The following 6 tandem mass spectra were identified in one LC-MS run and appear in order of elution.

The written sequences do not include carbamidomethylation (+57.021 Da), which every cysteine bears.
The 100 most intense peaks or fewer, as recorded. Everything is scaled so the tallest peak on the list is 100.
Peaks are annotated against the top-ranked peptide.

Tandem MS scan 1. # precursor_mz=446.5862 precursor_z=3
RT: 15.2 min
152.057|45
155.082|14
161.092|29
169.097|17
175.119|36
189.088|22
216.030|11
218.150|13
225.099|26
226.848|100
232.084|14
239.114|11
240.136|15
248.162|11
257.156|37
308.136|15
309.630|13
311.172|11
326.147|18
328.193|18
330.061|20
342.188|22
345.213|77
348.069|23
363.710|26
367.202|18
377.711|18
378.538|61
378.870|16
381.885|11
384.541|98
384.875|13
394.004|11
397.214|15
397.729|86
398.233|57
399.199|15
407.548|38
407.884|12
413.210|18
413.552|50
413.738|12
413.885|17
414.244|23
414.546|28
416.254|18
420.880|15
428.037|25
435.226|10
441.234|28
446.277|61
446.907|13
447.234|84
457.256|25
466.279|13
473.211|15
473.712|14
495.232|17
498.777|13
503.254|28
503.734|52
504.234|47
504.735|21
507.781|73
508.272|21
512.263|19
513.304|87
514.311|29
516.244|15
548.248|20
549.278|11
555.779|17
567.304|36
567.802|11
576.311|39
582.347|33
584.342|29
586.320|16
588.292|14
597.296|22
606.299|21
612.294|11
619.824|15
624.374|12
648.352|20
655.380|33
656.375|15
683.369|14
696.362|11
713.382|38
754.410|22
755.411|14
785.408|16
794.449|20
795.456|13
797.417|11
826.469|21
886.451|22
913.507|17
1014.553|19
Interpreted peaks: y2 248.16 | y3 345.21 | y4 416.25 | y5 513.30 | y5²⁺ 257.16 | y6 584.34 | y7 655.38 | y7²⁺ 328.19 | y8²⁺ 363.71 | b6 683.37 | b6²⁺ 342.19 | b7 754.41 | b7²⁺ 377.71 | y6-NH3 567.30 | y5 M+1 514.31 | b7 M+1 755.41
Putative peptide: KKEEPAAAPAPTK
Estimated probability: 99%
Theoretical neutral mass: 1336.7351 Da; Bonds covered: 7 of 12; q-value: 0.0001; Organism: Escherichia coli; Residues the ladder does not order: K1-P5, T12-K13

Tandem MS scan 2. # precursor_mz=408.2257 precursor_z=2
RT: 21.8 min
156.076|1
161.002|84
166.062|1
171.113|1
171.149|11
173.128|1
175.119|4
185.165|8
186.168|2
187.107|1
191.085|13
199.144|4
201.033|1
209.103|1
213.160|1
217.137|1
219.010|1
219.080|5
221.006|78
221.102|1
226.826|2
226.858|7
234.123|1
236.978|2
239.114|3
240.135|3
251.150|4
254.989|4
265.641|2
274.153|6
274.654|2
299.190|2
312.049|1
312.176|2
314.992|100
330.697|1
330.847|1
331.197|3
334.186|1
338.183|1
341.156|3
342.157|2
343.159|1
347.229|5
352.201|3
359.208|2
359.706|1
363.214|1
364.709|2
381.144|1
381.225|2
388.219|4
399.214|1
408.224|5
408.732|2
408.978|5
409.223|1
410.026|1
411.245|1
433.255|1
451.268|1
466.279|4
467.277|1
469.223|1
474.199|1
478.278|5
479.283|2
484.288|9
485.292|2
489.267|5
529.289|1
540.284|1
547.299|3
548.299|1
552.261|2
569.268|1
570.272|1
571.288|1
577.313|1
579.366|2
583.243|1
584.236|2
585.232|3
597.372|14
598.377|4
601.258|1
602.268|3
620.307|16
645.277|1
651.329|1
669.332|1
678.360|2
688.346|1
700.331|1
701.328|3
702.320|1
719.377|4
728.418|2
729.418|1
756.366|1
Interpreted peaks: y3 347.23 | y4 484.29 | y5 597.37 | y5²⁺ 299.19 | y6 728.42 | y6²⁺ 364.71 | b2 219.08 | b4 469.22 | b5 570.27 | y4-H2O 466.28 | y5-H2O 579.37 | b5-H2O 552.26 | b6-H2O 651.33 | a2 191.09 | precursor²⁺ 408.22 | y4-H2O M+1 467.28 | y4 M+1 485.29 | y5 M+1 598.38 | y6 M+1 729.42
Putative peptide: SMIHTVK
Estimated probability: 90%
Theoretical neutral mass: 814.4371 Da; Bonds covered: 5 of 6; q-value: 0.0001; Organism: Escherichia coli; Residues the ladder does not order: V6-K7

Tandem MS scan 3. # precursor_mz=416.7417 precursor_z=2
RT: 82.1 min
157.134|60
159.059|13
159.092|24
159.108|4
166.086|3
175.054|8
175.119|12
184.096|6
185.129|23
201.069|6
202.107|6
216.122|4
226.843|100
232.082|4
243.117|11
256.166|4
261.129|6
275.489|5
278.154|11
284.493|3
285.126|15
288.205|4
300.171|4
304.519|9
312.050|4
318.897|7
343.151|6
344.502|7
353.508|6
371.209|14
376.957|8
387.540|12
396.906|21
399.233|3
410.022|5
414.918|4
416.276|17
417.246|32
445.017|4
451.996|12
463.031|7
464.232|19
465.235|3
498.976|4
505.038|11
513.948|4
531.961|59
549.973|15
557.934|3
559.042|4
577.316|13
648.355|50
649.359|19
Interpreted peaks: y2 278.15 | y3 464.23 | y4 577.32 | y5 648.36 | b2 185.13 | b3 256.17 | y2-NH3 261.13 | a2 157.13 | int ALW 371.21 | immonium W 159.09 | y3 M+1 465.24 | y5 M+1 649.36
Putative peptide: ALALWMK
Estimated probability: 90%
Theoretical neutral mass: 831.4677 Da; Bonds covered: 4 of 6; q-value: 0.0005; Organism: Escherichia coli; Residues the ladder does not order: A1-L2, M6-K7

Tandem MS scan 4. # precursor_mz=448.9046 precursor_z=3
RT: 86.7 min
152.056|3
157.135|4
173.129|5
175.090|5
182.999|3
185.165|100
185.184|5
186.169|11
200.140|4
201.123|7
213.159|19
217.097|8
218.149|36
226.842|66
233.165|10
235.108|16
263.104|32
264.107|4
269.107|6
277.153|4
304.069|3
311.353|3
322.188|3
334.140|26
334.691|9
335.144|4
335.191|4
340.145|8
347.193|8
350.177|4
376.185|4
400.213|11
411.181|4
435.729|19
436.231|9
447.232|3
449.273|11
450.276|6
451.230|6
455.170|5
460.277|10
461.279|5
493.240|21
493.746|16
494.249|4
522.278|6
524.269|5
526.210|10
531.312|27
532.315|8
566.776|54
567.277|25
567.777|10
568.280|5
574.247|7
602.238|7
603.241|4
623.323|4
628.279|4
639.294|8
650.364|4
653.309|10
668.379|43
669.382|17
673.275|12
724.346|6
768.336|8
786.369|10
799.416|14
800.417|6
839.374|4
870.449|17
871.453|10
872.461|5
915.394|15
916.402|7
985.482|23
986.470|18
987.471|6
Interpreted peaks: y2 218.15 | y3 347.19 | y4 460.28 | y5 531.31 | y6 668.38 | y6²⁺ 334.69 | y7 799.42 | y7²⁺ 400.21 | y8 870.45 | y8²⁺ 435.73 | y9 985.48 | y9²⁺ 493.24 | y10²⁺ 566.78 | y11²⁺ 623.32 | b2 213.16 | y2-H2O 200.14 | y2-NH3 201.12 | y6-H2O 650.36 | a2 185.17 | int FD-CO 235.11 | int FD 263.10 | int MH 269.11 | int HAL 322.19 | int FDA 334.14 | int AMH 340.15 | int IFD 376.19 | int AMHA 411.18 | int HALE 451.23 | int DAMH 455.17 | a2 M+1 186.17 | int FD M+1 264.11 | int FDA M+1 335.14 | y6²⁺ M+1 335.19 | y8²⁺ M+1 436.23 | y4 M+1 461.28 | y9²⁺ M+1 493.75 | y9²⁺ M+2 494.25 | y5 M+1 532.32 | y10²⁺ M+1 567.28 | y10²⁺ M+2 567.78 | y10²⁺ M+3 568.28 | y6 M+1 669.38 | y7 M+1 800.42 | y8 M+1 871.45 | y8 M+2 872.46
Putative peptide: VIFDAMHALEAK
Estimated probability: 99%
Theoretical neutral mass: 1343.6908 Da; Bonds covered: 10 of 11; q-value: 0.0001; Organism: Escherichia coli; Residues the ladder does not order: A11-K12

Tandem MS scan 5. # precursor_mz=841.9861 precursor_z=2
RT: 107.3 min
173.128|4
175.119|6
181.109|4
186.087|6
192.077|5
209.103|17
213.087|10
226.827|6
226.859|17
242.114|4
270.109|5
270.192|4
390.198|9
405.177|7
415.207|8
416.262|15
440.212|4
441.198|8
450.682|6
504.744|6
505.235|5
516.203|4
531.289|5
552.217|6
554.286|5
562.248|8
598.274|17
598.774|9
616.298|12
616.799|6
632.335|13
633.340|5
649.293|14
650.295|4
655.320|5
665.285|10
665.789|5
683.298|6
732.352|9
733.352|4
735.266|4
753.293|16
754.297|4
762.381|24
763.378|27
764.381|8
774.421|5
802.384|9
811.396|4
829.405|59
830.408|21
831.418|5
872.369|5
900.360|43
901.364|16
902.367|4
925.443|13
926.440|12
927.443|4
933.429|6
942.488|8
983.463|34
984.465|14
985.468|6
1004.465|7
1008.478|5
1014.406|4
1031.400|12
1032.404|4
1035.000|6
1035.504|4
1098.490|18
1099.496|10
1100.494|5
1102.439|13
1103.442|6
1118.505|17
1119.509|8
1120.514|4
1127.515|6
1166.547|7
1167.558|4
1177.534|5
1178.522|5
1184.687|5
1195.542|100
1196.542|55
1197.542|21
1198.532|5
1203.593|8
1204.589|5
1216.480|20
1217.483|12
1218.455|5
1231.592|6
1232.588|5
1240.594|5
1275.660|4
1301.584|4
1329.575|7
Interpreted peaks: y1 175.12 | y7 774.42 | y11 1184.69
Putative peptide: ALISNPTVIGAIMVQR
Estimated probability: 90%
Theoretical neutral mass: 1681.9549 Da; Bonds covered: 3 of 15; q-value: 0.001; Organism: Escherichia coli; Residues the ladder does not order: A1-N5, P6-I9, G10-Q15
Probably co-isolated: AHPDVELYTASIDQGLNEHGYIIPGLGDAGDK, 4+, precursor 842.16. Ions: b2 209.10 | y4 390.20 | y6 562.25 | b6 649.29 | y8 732.35 | b7 762.38 | y9 829.41 | b8 925.44 | y10 942.49 | y13 1275.66

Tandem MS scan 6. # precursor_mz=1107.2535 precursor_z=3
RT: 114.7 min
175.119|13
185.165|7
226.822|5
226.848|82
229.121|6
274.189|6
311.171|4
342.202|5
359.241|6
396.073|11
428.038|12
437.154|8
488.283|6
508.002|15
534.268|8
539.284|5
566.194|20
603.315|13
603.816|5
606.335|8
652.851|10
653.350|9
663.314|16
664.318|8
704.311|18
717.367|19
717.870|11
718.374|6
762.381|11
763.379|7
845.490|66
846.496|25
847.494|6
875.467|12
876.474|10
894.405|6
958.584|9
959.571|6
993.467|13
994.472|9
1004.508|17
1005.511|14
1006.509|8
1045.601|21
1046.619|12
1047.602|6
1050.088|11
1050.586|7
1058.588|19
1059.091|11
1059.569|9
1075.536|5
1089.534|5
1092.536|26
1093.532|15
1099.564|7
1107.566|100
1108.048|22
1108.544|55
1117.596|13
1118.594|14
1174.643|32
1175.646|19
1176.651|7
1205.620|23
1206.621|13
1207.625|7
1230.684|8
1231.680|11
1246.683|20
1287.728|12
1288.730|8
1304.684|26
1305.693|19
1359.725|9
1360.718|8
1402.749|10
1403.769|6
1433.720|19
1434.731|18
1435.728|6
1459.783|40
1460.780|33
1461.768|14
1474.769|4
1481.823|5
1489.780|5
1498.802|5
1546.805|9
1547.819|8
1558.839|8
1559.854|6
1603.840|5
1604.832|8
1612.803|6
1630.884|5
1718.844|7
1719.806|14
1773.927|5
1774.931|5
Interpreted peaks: y1 175.12 | y3 359.24 | y4 488.28 | y7 845.49 | y8 958.58 | y9 1045.60 | y10 1174.64 | y11 1287.73 | y12 1402.75 | y13 1459.78 | y14 1558.84 | y17 1773.93 | y29²⁺ 1489.78 | b3 342.20 | b9 894.41 | b10 993.47 | b11 1092.54 | b12 1205.62 | b12²⁺ 603.32 | b13 1304.68 | b13²⁺ 652.85 | b14 1433.72 | b14²⁺ 717.37 | b15 1546.81 | b16 1603.84 | y26-NH3²⁺ 1359.73 | a2 185.17 | int VE 229.12 | b12²⁺ M+1 603.82 | b13²⁺ M+1 653.35 | b14²⁺ M+1 717.87 | b14²⁺ M+2 718.37 | y7 M+1 846.50 | y7 M+2 847.49 | b10 M+1 994.47 | b11 M+1 1093.53 | y10 M+1 1175.65 | y10 M+2 1176.65 | b12 M+1 1206.62 | b12 M+2 1207.63 | y11 M+1 1288.73 | b13 M+1 1305.69 | b14 M+1 1434.73 | b14 M+2 1435.73 | y13 M+1 1460.78 | b15 M+1 1547.82 | y14 M+1 1559.85 | b16 M+1 1604.83 | y17 M+1 1774.93
Putative peptide: VLEGGEGHDVVLVEIGGTVGDIESLPFLEAIR
Estimated probability: 99%
Theoretical neutral mass: 3318.7347 Da; Bonds covered: 20 of 31; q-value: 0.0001; Organism: Escherichia coli; Residues the ladder does not order: V1-E3, G4-D9, G17-T18, P26-L28, A30-I31

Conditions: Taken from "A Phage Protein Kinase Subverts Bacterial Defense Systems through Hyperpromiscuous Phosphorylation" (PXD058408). The sample is from Escherichia coli. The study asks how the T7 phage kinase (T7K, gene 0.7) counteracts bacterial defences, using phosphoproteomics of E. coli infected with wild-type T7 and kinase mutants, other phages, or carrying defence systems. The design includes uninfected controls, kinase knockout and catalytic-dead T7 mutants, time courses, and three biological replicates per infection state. Recorded for this sample: material: cells. Protease: trypsin. The technique used to fragment the peptides was HCD.